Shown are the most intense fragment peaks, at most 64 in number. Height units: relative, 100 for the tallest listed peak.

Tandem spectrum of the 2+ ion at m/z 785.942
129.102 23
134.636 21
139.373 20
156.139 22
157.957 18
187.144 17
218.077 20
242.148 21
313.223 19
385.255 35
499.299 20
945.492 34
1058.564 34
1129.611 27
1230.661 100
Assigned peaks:
385.255  y3 +PLR
945.492  y7
1129.611  y9 +AL
1230.661  y10 +T
242.148  b3 +LAG
Sequences that fit:
1. LAGVTALSC(+71.04)WLPLR, 35%
2. anything else, 65%
Precursor neutral mass: 1569.869 Da

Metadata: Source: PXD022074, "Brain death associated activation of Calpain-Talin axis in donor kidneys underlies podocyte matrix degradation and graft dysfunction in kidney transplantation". Taxonomy: Homo sapiens. The sample: run type: fraction series; material: kidney cortex biopsy, pooled; fraction: gel slice 20. The protease here was trypsin. Mass spectrometer used: Q Exactive HF.